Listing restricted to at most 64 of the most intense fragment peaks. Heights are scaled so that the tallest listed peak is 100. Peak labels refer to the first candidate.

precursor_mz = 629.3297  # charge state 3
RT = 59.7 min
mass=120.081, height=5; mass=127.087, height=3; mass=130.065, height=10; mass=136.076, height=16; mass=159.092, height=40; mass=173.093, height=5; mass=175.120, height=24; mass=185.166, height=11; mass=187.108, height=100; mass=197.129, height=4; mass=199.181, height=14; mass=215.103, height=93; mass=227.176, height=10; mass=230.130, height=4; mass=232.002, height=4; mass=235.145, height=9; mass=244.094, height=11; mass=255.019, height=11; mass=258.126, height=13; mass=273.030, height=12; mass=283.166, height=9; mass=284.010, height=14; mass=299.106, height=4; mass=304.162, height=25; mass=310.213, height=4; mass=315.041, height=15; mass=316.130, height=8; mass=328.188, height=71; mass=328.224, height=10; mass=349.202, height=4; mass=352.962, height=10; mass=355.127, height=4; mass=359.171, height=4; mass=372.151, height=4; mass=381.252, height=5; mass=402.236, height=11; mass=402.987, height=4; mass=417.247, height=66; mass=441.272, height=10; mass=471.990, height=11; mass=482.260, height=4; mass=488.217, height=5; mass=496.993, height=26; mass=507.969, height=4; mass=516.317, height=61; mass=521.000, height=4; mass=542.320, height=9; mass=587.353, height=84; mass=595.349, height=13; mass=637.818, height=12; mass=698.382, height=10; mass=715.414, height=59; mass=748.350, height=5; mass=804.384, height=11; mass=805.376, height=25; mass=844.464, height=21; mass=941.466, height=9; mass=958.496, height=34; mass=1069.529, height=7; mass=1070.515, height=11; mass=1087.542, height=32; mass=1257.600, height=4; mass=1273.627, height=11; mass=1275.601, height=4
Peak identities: 175.120 [y1+]; 304.162 [y2+]; 417.247 [y3+]; 516.317 [y4+]; 587.353 [y5+]; 715.414 [y6+]; 958.496 [y8+]; 1087.542 [y9+]; 1273.627 [y10+]; 215.103 [b2+]; 328.188 [b3+]; 441.272 [b4+]; 542.320 [b5+]; 698.382 [y6-NH3+]; 349.202 [y6-H2O++]; 941.466 [y8-NH3+]; 1069.529 [y9-H2O+]; 1070.515 [y9-NH3+]; 595.349 [b6-H2O+]; 187.108 [a2+]; 173.093 [int. TA]; 199.181 [int. LL-CO]; 227.176 [int. LL]; 230.130 [int. AW-CO]; 244.094 [int. EN]; 258.126 [int. AW]; 310.213 [int. LLT-H2O]; 316.130 [int. WE]; 328.224 [int. LLT]; 359.171 [int. TAW]; 372.151 [int. NEQ]; 488.217 [int. TAWE]; 159.092 [Imm-W]
Hits:
1. DVLLTAWENEQAVIER 0.99
Molecular formula: C83H132N22O28 | Calculated monoisotopic mass: 1884.9581 Da | Precursor mass error: +4.8 ppm | Intensity explained: 75% | Source protein: DNA repair protein complementing XP-C cells (XPC, Q01831) | Taxon: Homo sapiens | Residues whose order the peaks leave open: D1-V2, N9-E10

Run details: The sample was prepared from Homo sapiens. The protease here was trypsin. Fragmentation by HCD.